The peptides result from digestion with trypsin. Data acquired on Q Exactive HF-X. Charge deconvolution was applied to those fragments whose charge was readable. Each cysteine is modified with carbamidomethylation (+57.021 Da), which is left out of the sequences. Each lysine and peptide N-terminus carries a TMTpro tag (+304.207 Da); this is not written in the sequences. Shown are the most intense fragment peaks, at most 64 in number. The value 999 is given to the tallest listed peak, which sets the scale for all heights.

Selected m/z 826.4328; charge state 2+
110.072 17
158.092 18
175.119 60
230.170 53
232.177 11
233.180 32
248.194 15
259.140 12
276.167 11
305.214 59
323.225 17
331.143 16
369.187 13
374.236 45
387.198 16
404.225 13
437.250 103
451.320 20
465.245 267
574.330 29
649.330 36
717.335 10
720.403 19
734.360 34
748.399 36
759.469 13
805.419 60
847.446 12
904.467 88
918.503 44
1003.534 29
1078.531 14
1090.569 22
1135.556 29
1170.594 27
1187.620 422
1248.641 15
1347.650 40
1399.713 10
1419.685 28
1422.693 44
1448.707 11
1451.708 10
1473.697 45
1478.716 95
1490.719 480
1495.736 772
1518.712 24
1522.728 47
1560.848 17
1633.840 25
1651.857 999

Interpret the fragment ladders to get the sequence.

The precursor is at m/z 826.4328, its charge is 2+, and its neutral mass is 1650.851 Da.

Starting from water plus a proton (19.018), the y series reads from the C-terminus:
y1 175.119: +156.101 = R
y2 276.167: +101.048 = T
y3 404.225: +128.058 = Q
y5 574.330: +170.105 = a gap that may be A + V, or G + L/I (this step gives no order)
y6 734.360: +160.030 = C(+57.02)
y7 847.446: +113.086 = L/I
y8 904.467: +57.021 = G
y9 1003.534: +99.067 = V
y10 1090.569: +87.035 = S
y11 1187.620: +97.051 = P
Spacing between the final y ion and MH+: 464.24 = C(+57.02) with the terminal +304.21

b ions, from the N-terminus, starting at a proton (1.007):
b1 465.245: +464.238 = C(+57.02) with the terminal +304.21
b3 649.330: +184.085 = a gap that may be P + S (this step gives no order)
b4 748.399: +99.069 = V
b5 805.419: +57.020 = G
b6 918.503: +113.084 = L/I
b7 1078.531: +160.028 = C(+57.02)
b8 1135.556: +57.025 = G
b9 1248.641: +113.085 = L/I
From the last b ion to the whole peptide (MH+, less water): 385.21 = residues left unassigned

Sequence matched: CPSVGICGIQTR (theoretical mass 1650.851 Da). Caveat: nothing in these steps tells L from I.

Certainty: 99%
Annotation: y1 175.119; y2 276.167; y3 404.225; y5 574.330; y6 734.360; y7 847.446; y8 904.467; y9 1003.534; y10 1090.569; y11 1187.620; b1 465.245; b3 649.330; b4 748.399; b5 805.419; b6 918.503; b7 1078.531; b8 1135.556; b9 1248.641; y1-NH3 158.092; y2-NH3 259.140; y3-NH3 387.198; y6-NH3 717.335; y11-NH3 1170.594; a1 437.250; a4 720.403; precursor 1651.857; internal-GIC 331.143; cleaved tag 305.214